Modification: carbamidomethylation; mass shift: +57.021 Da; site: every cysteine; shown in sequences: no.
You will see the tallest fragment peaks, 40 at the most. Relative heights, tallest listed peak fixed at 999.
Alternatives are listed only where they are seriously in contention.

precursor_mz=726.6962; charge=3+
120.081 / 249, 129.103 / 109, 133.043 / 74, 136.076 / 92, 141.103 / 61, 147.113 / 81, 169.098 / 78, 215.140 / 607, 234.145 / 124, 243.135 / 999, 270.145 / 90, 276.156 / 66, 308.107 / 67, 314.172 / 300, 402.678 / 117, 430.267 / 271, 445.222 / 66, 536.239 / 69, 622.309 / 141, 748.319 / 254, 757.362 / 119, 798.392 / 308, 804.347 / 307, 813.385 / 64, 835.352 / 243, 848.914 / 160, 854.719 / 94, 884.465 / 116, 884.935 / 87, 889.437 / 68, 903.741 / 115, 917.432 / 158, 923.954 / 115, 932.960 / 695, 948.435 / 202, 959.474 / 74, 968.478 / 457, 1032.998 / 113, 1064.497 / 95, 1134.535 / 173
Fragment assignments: 147.11 y1 +K | 276.16 y2 +E | 536.24 y4 +ME | 748.32 y6 +PD | 835.35 y7 +S | 948.44 y8 +L | 1134.54 y10 +SV | 798.39 y15(2+) | 848.91 y16(2+) +T | 932.96 y18(2+) +PA | 622.31 y18(3+) | 968.48 y19(2+) +A | 1033.00 y20(2+) +E | 243.14 b2 +IE | 314.17 b3 +A | 129.10 y1-18 | 923.95 y18-18(2+) | 959.47 y19-18(2+) | 215.14 a2 | 141.10 internal AP-28 | 169.10 internal AP | 270.15 internal PAT
Match: IEAPATPGHGISVLSPDMEEK (0.99)
Molecular formula: C94H152N24O33S
Monoisotopic mass: 2177.0674 Da
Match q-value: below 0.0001
Order taken from the database: P4-A5, P7-I11, S12-V13, P16-D17, M18-E19
Probably co-isolated: CFRPENIFCMPDHNTPTHDQDKPIEDPVSK/5 at m/z 725.73, with 234.15 y2 | 308.11 b2 | 430.27 y4 | 804.35 b6 | 917.43 b7 | 1064.50 b8

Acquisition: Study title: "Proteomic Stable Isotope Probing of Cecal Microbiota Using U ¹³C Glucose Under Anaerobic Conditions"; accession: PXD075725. Experimental condition: organism: mouse cecal microbiota; treatment: 100% U-13C glucose labelling; medium: deoxygenated M9 medium with 0.3 g/L sodium thioglycolate; setting: anaerobic incubation. The protein sample was treated with trypsin for digestion. Instrument = Orbitrap Fusion Lumos; fragmentation = HCD.